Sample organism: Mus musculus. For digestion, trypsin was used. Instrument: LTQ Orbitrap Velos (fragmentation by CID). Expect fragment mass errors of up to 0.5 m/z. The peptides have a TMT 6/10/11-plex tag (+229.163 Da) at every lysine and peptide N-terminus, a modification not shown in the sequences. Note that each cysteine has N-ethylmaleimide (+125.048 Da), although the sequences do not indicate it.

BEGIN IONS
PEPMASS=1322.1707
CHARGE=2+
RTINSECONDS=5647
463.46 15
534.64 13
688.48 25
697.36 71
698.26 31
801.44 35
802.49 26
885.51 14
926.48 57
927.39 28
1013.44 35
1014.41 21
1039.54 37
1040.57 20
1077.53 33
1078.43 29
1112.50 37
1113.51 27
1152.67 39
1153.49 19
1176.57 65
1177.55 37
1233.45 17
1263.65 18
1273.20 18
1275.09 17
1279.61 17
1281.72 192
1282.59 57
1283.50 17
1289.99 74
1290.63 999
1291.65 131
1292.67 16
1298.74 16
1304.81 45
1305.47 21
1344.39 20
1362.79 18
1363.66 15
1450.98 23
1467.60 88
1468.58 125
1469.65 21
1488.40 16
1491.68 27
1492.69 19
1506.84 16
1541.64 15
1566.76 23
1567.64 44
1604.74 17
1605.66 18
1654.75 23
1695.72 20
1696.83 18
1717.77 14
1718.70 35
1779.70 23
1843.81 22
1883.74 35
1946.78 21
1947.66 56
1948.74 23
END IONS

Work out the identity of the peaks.
697.36 (y4); 926.48 (y6); 1039.54 (y7); 1152.67 (y8); 1281.72 (y9); 1467.60 (y11); 1566.76 (y12); 688.48 (b4); 801.44 (b5); 1077.53 (b7); 1176.57 (b8); 1491.68 (b11); 1604.74 (b12); 1946.78 (b15); 1263.65 (y9-H2O); 698.26 (y4 13C); 927.39 (y6 13C); 1040.57 (y7 13C); 1153.49 (y8 13C); 1177.55 (b8 13C); 1282.59 (y9 13C); 1492.69 (b11 13C); 1605.66 (b12 13C)

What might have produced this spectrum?
#1 NSEQIM[Oxidation]EVGEELINDYASK	very high, 99%

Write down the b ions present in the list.
b4, b5, b7, b8, b11, b12 and b15.

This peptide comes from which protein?
ER membrane protein complex subunit 2 (Emc2, Q9CRD2), residues 29 to 47.

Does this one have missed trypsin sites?
No missed cleavages.